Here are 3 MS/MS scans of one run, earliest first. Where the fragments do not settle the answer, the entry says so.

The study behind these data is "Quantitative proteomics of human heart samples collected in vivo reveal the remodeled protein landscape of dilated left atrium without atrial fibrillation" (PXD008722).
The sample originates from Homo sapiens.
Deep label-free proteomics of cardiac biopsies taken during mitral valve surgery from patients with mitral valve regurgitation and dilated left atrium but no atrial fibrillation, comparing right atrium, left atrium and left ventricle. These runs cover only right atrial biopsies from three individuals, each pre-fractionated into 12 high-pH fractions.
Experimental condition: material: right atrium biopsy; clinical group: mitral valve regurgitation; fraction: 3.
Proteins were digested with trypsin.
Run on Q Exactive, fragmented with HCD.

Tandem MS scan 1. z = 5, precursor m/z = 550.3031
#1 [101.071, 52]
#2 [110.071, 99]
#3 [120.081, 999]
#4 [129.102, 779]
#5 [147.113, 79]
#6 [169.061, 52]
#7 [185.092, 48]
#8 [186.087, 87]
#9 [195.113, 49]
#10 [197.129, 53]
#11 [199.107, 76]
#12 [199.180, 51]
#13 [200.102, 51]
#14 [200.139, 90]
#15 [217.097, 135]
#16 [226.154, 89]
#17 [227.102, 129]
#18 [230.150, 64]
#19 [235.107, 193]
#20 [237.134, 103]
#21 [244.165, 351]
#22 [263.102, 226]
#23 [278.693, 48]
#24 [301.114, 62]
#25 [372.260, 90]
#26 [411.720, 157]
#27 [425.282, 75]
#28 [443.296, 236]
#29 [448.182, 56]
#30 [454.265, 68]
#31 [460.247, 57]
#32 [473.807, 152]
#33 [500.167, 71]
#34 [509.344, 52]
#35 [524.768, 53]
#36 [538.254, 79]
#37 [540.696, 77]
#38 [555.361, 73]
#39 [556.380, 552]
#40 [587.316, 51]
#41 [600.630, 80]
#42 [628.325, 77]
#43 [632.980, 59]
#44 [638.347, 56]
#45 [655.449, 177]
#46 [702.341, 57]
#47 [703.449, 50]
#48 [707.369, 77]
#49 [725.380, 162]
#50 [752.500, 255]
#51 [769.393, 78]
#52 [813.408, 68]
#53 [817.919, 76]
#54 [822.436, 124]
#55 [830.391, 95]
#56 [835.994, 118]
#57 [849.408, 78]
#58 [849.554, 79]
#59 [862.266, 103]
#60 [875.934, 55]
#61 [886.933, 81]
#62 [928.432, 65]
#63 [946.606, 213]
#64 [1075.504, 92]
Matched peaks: 101.071 (imm. Q), 120.081 (imm. F), 129.102 (y_1-H2O), 147.113 (y_1), 185.092 (int PS), 186.087 (int GQ), 195.113 (int PP), 197.129 (int PV), 199.107 (int TP), 200.102 (int QA), 200.139 (int AK), 226.154 (y_2-H2O), 227.102 (int PE), 230.150 (int TK), 235.107 (a_2), 244.165 (y_2), 263.102 (b_2), 278.693 (y_5(2+)), 301.114 (int N[+0.9840]GQ), 372.260 (y_3), 425.282 (y_8(2+)), 443.296 (y_4), 448.182 (b_4), 454.265 (int PVKE), 473.807 (y_9(2+)), 509.344 (int PVLAK), 538.254 (b_10(2+)), 556.380 (y_5), 600.630 (b_17(3+)), 632.980 (b_18(3+)), 655.449 (y_6), 752.500 (y_7), 835.994 (y_16(2+)), 849.408 (b_8), 849.554 (y_8), 946.606 (y_9), 1075.504 (b_10)
Top candidate: FN[+0.9840]GQATKTPEPSSPVKEPPPVLAKPK isolated at M+2
Estimated probability: 90%
PTMs: deamidation on N2
Elemental formula: C125H201N31O38
Neutral mass: 2746.479 Da (M+2 peak)
Stretches of unproven order: F1-N2, G3-Q4, A5-T8, P9-E10, P11-E17

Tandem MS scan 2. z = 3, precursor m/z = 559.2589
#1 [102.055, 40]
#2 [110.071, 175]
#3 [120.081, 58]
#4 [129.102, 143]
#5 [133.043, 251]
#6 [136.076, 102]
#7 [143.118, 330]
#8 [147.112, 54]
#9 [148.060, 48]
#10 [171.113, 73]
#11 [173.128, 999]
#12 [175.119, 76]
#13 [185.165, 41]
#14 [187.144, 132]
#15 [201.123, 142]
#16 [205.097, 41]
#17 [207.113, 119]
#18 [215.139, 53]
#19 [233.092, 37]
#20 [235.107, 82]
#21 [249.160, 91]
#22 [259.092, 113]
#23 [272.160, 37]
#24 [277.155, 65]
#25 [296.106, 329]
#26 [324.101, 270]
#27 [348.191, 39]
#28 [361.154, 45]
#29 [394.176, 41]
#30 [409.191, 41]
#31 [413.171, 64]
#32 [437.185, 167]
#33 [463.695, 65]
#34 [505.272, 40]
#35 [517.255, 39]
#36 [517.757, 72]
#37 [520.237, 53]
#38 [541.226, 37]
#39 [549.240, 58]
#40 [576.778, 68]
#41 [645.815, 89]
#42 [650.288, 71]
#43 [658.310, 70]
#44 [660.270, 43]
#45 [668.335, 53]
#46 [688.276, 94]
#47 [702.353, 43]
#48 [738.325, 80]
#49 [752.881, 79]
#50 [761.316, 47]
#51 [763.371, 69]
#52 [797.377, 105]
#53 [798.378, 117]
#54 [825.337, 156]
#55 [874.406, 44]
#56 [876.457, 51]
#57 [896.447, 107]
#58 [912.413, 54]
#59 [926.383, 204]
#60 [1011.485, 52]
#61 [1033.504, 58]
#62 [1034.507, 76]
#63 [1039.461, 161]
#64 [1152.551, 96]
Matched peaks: 102.055 (imm. E), 110.071 (imm. H), 133.043 (imm. C(cam)), 136.076 (imm. Y), 148.060 (y_1), 173.128 (a_2), 187.144 (int IT-CO), 201.123 (b_2), 215.139 (int IT), 249.160 (int YI-CO), 259.092 (y_2-H2O), 277.155 (int YI), 296.106 (int C[+57.0215]Y-CO), 324.101 (int C[+57.0215]Y), 361.154 (b_3), 413.171 (y_7(2+)), 437.185 (int LC[+57.0215]Y), 463.695 (y_8(2+)), 520.237 (y_9(2+)), 576.778 (y_10(2+)), 658.310 (y_11(2+)), 688.276 (y_6), 738.325 (y_12(2+)), 825.337 (y_7), 926.383 (y_8), 1039.461 (y_9), 1152.551 (y_10)
Top candidate: SLC[+57.0215]YIITHGD[-18.0106]EKEE
Estimated probability: 65%
Alternative assignments: SLC[+57.0215]YIITHGDE[-18.0106]KEE, 15%; SLC[+57.0215]YIITHGDEKE[-18.0106]E, 10%
These differ only in where the modification sits.
Neutral mass: 1674.755 Da

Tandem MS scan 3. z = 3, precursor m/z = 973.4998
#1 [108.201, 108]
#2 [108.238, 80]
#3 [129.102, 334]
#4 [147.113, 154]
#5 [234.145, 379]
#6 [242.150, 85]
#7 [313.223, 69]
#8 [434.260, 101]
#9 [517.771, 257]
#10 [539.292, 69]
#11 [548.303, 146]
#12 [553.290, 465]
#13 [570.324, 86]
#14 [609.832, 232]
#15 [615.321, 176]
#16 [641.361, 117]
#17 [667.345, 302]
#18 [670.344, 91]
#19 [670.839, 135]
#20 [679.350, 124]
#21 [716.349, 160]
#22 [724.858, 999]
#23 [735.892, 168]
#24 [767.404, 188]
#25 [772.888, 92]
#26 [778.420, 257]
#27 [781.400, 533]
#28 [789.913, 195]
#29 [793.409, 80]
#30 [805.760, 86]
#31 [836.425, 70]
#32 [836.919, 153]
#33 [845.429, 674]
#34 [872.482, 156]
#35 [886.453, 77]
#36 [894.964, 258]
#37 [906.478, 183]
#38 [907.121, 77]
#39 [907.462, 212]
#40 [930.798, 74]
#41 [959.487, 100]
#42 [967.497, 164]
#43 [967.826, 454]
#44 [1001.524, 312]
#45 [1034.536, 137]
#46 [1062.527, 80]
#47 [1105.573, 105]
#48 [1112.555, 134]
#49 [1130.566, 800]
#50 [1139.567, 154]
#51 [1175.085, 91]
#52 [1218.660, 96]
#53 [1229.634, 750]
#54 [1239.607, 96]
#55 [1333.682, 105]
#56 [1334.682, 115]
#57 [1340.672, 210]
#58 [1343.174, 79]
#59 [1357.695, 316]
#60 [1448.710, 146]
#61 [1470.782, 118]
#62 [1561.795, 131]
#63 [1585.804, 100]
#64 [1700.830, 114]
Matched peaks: 129.102 (y_1-H2O), 147.113 (y_1), 234.145 (y_2), 242.150 (int LQ), 313.223 (b_3), 434.260 (y_4), 517.771 (b_9(2+)), 548.303 (y_5), 553.290 (b_10(2+)), 570.324 (b_5), 609.832 (b_11(2+)), 615.321 (y_11(2+)), 641.361 (b_6), 667.345 (b_12(2+)), 670.344 (y_12-H2O(2+)), 670.839 (y_12-NH3(2+)), 679.350 (y_12(2+)), 716.349 (b_13-NH3(2+)), 724.858 (b_13(2+)), 735.892 (y_13(2+)), 772.888 (b_14-NH3(2+)), 778.420 (b_7), 781.400 (b_14(2+)), 793.409 (y_14(2+)), 836.425 (b_15-H2O(2+)), 836.919 (b_15-NH3(2+)), 845.429 (b_15(2+)), 872.482 (y_8), 886.453 (b_16-NH3(2+)), 894.964 (b_16(2+)), 906.478 (b_8), 907.121 (y_24(3+)), 907.462 (y_16(2+)), 930.798 (y_25(3+)), 959.487 (b_17(2+)), 967.497 (p-H2O(3+)), 967.826 (p-NH3(3+)), 1001.524 (y_9), 1034.536 (b_9), 1062.527 (y_19-NH3(2+)), 1105.573 (b_10), 1112.555 (y_10-H2O), 1130.566 (y_10), 1139.567 (y_20(2+)), 1175.085 (y_21(2+)), 1218.660 (b_11), 1229.634 (y_11), 1239.607 (y_22(2+)), 1333.682 (b_12), 1334.682 (b_12+i), 1340.672 (y_12-NH3), 1343.174 (b_24(2+)), 1357.695 (y_12), 1448.710 (b_13), 1470.782 (y_13), 1561.795 (b_14), 1585.804 (y_14), 1700.830 (y_15)
Top candidate: KALQEAHQQALDDLQVEED[-18.0106]KVNSLSK
Estimated probability: 85%
Alternative assignments: another sequence or form, 15%
PTMs: dehydration on D19
Elemental formula: C124H204N36O45
Neutral mass: 2917.478 Da
Stretches of unproven order: D19-V21, S23-L24